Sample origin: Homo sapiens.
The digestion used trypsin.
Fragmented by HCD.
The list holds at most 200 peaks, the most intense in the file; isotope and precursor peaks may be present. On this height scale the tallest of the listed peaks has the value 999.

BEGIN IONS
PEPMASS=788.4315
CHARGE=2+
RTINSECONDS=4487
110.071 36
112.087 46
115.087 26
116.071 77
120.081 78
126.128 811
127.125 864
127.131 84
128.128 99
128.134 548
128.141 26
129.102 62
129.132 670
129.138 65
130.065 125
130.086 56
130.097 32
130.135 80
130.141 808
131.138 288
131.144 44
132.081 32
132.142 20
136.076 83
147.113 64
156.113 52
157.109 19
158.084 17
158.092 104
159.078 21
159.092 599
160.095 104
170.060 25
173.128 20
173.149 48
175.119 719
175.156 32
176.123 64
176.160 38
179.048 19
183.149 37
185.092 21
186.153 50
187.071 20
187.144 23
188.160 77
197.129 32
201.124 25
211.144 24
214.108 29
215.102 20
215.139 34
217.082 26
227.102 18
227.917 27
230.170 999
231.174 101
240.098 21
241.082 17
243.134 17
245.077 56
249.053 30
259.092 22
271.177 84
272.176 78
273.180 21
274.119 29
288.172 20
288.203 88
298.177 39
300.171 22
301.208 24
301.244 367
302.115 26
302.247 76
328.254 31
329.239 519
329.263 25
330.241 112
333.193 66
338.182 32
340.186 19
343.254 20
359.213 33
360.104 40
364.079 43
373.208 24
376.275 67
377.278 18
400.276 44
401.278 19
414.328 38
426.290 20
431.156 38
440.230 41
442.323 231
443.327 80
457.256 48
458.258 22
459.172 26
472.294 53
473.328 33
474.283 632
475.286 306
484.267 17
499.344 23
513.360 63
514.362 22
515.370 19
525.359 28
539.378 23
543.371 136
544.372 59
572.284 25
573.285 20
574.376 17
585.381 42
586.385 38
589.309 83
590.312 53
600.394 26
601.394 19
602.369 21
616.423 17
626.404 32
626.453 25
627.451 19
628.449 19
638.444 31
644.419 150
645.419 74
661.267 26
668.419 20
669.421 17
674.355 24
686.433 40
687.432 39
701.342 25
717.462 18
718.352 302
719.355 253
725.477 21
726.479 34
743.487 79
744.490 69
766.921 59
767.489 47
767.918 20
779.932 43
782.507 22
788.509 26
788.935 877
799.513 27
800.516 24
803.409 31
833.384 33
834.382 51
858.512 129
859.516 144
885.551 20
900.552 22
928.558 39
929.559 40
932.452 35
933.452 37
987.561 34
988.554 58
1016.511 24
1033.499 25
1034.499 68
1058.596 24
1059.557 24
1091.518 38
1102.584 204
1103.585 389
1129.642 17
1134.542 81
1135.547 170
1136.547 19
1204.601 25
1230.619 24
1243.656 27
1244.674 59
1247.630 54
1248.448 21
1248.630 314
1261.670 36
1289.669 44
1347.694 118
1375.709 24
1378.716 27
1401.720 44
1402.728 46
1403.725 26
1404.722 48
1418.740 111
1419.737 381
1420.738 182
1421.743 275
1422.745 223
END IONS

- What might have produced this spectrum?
  * (+229.16)-VITTVDEDWLR (prob. 99%)

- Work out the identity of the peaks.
  230.170 → whole tag
127.125 → reporter
126.128 → reporter
130.141 → reporter
175.119 → y1
129.132 → reporter
474.283 → y3
159.092 → imm(W)
128.134 → reporter
329.239 → b1
301.244 → a1
475.286 → y3 isotope
718.352 → y5
131.138 → reporter
719.355 → y5 isotope
442.323 → b2
1102.584 → b8
644.419 → b4
543.371 → b3
858.512 → b6
330.241 → b1 isotope
158.092 → y1-NH3
160.095 → imm(W) isotope
231.174 → whole tag isotope
128.128 → reporter
288.203 → y2
271.177 → y2-NH3
127.131 → reporter
589.309 → y4
1134.542 → y9
443.327 → b2 isotope
130.135 → reporter
743.487 → b5
272.176 → int WL-CO
302.247 → a1 isotope
645.419 → b4 isotope
744.490 → b5 isotope
129.138 → reporter
176.123 → y1 isotope
544.372 → b3 isotope
245.077 → int DE
1247.630 → y10
590.312 → y4 isotope
457.256 → y3-NH3
112.087 → imm(R-NH3)
131.144 → reporter
360.104 → int DED
414.328 → a2
431.156 → int EDW
933.452 → y7 isotope
932.452 → y7
987.561 → b7
215.139 → int IT
833.384 → y6
626.404 → b4-H2O
197.129 → int IT-H2O
274.119 → int DW-CO
525.359 → b3-H2O
302.115 → int DW
128.141 → reporter
459.172 → int VDED
217.082 → int DE-CO
1033.499 → y8
201.124 → int TV
572.284 → y4-NH3
187.144 → int IT-CO
458.258 → y3-NH3 isotope
300.171 → int WL
273.180 → int WL-CO isotope
725.477 → b5-H2O
173.128 → int TV-CO
132.142 → reporter isotope
215.102 → int VD
157.109 → y1-H2O
616.423 → a4